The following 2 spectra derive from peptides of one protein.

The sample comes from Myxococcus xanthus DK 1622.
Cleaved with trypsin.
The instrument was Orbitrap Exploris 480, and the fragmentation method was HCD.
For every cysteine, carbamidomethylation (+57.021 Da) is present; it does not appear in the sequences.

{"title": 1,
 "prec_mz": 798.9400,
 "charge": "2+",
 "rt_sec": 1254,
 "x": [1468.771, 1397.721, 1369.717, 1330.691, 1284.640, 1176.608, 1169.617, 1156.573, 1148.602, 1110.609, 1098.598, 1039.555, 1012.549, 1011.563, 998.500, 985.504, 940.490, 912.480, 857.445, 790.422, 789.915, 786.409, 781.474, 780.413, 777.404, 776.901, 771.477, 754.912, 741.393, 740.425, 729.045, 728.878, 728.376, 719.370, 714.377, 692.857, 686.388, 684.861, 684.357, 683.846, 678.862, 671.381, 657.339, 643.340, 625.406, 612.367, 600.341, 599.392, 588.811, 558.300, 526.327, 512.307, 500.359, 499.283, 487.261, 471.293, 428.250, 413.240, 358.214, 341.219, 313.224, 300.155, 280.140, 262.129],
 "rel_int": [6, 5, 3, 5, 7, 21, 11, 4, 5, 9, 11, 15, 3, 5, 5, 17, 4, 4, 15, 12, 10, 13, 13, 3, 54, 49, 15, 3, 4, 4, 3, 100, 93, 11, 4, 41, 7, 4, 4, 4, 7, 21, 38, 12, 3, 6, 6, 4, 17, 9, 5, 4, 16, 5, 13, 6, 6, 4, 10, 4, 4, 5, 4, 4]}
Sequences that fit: {"KALDALQADLAPSQR": 0.99}
Peak identities:
  671.381 y6
  985.504 y9
  857.445 y8
  487.261 y4
  786.409 y7
  790.422 prec-NH3++
  1098.598 y10
  1169.617 y11
  558.300 y5
  1110.609 b11
  1284.640 y12
  612.367 b6
  1468.771 y14
  428.250 b4
  471.293 a5
  300.155 internal-ALD
  1397.721 y13
  499.283 b5
  413.240 internal-LDAL
  740.425 b7
  313.224 b3

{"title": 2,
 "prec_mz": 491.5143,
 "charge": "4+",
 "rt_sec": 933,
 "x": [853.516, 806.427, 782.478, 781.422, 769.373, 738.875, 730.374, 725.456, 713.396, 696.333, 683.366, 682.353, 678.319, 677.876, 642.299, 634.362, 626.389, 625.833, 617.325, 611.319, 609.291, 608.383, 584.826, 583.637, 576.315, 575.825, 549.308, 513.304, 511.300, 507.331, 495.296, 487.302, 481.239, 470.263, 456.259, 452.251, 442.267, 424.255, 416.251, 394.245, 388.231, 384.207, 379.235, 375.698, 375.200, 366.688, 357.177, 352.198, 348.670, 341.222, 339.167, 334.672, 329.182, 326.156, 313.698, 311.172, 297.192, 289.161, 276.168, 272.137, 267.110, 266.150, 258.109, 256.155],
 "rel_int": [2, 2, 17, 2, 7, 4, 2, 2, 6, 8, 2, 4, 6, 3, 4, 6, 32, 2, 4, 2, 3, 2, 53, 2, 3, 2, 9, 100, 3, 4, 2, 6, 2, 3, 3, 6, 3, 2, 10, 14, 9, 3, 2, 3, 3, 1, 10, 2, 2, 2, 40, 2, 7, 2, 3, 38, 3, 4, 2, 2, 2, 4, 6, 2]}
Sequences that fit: {"LTHEQSVAIRDPEVVNR": 0.99}
Peak identities:
  584.826 y10++
  549.308 y9++
  388.231 y3
  696.333 b6
  678.319 b6-H2O
  634.362 y11++
  452.251 y12+++
  487.302 y4
  713.396 y6
  617.325 y16+++
  738.875 b13++
  289.161 y2
  456.259 internal-AIRD
  677.876 y12++
  576.315 y10-NH3++
  609.291 b5
  806.427 y14++
  575.825 y10-H2O++
  481.239 b4
  583.637 y15+++
  625.833 b11++
  272.137 y2-NH3
  348.670 b6++
  352.198 b3
  730.374 b13-NH3++
Probably mixed in: EAGVLPPAKT (2+, m/z 491.78): b3 258.109, b4 357.177, y4 416.251, b5 470.263, y5 513.304, y6 626.389, y7 725.456, y8 782.478, y9 853.516

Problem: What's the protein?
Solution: Conserved domain protein (MXAN_5701, Q1D0I4).

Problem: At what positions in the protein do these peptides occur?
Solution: KALDALQADLAPSQR (74-88), LTHEQSVAIRDPEVVNR (211-227).

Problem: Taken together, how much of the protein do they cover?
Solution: 12% of the sequence (32 out of 267 residues).